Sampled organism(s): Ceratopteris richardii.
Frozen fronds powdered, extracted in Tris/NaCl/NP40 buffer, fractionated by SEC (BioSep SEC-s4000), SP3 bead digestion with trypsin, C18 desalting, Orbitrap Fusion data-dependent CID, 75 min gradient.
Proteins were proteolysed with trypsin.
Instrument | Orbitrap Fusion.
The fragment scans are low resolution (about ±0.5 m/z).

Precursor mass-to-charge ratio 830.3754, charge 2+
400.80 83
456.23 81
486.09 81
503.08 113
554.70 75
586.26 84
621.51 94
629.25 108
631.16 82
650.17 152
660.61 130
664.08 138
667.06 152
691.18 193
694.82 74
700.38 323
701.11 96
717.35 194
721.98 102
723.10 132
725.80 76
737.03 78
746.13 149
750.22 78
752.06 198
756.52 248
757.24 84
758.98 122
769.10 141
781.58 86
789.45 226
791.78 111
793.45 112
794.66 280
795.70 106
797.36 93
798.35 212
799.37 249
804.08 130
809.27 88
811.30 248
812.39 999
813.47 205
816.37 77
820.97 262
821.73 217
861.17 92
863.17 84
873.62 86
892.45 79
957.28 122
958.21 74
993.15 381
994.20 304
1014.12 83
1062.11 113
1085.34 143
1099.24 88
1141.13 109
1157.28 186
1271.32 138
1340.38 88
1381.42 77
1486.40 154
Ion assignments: 503.08 [y4], 650.17 [y5], 993.15 [y8], 1271.32 [y10], 700.38 [y12^2], 667.06 [b6], 1157.28 [b10], 861.17 [y7-18], 1381.42 [y12-18], 892.45 [b8-17], 1340.38 [b12-17], 486.09 [b5-18 or y4-17], 994.20 [y8 isotope]
Best candidate: FLGADYNQTM(ox)EAQR, very strong
Calculated monoisotopic mass: 1658.7359 Da; Share of listed intensity explained: 22%; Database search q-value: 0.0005; Species: Ceratopteris richardii; Stretches of unproven order: F1-L2, G3-A4, D5-Y6, N7-T9, E11-R14